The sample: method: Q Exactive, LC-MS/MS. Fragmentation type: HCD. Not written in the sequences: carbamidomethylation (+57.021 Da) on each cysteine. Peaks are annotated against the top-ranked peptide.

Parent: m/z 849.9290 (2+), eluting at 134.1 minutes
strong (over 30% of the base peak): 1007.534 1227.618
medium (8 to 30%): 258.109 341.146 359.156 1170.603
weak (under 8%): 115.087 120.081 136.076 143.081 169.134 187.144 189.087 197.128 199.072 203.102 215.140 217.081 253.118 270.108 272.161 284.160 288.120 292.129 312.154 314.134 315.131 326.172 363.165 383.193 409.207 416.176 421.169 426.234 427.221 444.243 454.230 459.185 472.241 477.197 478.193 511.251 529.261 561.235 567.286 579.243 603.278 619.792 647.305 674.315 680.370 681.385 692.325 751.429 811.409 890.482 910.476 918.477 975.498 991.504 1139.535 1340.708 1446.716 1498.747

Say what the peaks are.
253.118 (y2 +YA), 567.286 (y5 +RSA), 680.370 (y6 +I), 811.409 (y7 +M), 910.476 (y8 +V), 1007.534 (y9 +P), 1170.603 (y10 +Y), 1227.618 (y11 +G), 1340.708 (y12 +I), 143.081 (b2 +AA), 258.109 (b3 +D), 359.156 (b4 +T), 472.241 (b5 +I), 529.261 (b6 +G), 692.325 (b7 +Y), 1446.716 (b14), 341.146 (b4-18), 454.230 (b5-18), 511.251 (b6-18), 674.315 (b7-18), 115.087 (a2), 444.243 (a5), 169.134 (internal PV-28), 187.144 (internal TI-28), 189.087 (internal DT-28), 197.128 (internal PV), 199.072 (internal DT-18), 215.140 (internal TI), 217.081 (internal DT), 270.108 (internal ADT-18), 272.161 (internal TIG), 288.120 (internal ADT), 136.076 (imm(Y))

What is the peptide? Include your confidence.
AADTIGYPVMIRSAYA (99%)

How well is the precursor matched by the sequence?
The theoretical value, m/z 849.9296, yields a relative error of -0.7 ppm.

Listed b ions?
b2, b3, b4, b5, b6, b7 and b14.

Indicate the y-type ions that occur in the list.
y2, y5, y6, y7, y8, y9, y10, y11 and y12.

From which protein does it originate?
Carbamoyl-phosphate synthase [ammonia], mitochondrial (CPS1, P31327), residues 576 to 591.